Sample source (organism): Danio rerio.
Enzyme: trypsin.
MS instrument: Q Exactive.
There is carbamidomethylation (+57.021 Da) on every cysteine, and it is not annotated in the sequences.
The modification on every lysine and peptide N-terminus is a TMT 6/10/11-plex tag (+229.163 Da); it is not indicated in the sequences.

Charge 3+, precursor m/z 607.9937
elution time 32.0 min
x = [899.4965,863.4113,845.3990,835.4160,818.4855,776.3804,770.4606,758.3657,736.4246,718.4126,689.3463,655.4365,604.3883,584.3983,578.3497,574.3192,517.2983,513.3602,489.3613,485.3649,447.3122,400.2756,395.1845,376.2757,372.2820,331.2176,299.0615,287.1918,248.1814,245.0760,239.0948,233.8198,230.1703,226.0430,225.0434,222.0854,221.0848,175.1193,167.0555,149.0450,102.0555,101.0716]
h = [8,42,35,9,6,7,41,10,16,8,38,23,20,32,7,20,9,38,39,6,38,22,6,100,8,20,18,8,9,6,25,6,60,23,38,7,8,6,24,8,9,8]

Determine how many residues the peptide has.
The peptide is 12 residues long.

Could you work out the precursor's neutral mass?
1820.959 Da, obtained as 3 × (m/z − 1.00728).

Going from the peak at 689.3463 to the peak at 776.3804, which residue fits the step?
A gap of 87.0341 fits serine (S), residue mass 87.0320.

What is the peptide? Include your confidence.
TWGDSSVQQDIK
Probability: 99%

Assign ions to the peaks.
immonium Q at 101.0716 | whole tag at 230.1703 | b1 at 331.2176 | y1 at 376.2757 | y2 at 489.3613 | b2 at 517.2983 | b3 at 574.3192 | y3 at 604.3883 | b4 at 689.3463 | b5-H2O at 758.3657 | b5 at 776.3804 | a6 at 835.4160 | b6-H2O at 845.3990 | b6 at 863.4113

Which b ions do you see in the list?
b1, b2, b3, b4, b5 and b6.

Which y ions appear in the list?
y1, y2 and y3.